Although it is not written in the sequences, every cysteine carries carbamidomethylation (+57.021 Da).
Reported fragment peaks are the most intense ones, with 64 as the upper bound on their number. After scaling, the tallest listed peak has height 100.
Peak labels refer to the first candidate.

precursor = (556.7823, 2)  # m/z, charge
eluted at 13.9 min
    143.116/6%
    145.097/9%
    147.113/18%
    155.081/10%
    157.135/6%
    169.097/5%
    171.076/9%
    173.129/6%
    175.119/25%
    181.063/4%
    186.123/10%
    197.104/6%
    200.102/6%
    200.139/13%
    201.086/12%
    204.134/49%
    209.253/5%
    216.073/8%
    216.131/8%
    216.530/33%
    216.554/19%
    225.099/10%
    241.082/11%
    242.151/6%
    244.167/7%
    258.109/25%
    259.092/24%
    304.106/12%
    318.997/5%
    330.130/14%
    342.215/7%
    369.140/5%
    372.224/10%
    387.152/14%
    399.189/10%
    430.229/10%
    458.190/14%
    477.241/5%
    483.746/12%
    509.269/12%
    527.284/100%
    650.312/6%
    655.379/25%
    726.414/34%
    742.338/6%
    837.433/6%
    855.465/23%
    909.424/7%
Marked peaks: {"y1": 147.11, "y2": 204.13, "y4": 430.23, "y5": 527.28, "y6": 655.38, "y7": 726.41, "y8": 855.47, "b3": 258.11, "b4": 387.15, "b5": 458.19, "b9": 909.42, "y2-H2O": 186.12, "y5-H2O": 509.27, "y9-H2O^2": 483.75, "b4-H2O": 369.14, "int(AK)": 200.14, "int(AE)": 201.09, "int(EE-H2O)": 241.08, "int(EE)": 259.09, "int(AEE)": 330.13}
Proposed peptides:
#1 GAEEAKPPEGK: 99%
PTMs: none; Precursor error: -0.8 ppm; Explained intensity: 63%; Cleavages seen: 7 of 10; Source protein: Chromogranin-A (CHGA, P05059); Position in protein: 279-289; Species: Bos taurus; Observed mass: 1111.550 Da; Termini: one end was not made by the enzyme; Residues the ladder does not order: G1-E3, P8-E9

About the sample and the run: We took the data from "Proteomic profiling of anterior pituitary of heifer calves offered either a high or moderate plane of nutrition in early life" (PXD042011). Origin (species): Bos taurus. The digesting enzyme was trypsin. MS2 spectra: HCD, acquired on Q Exactive HF.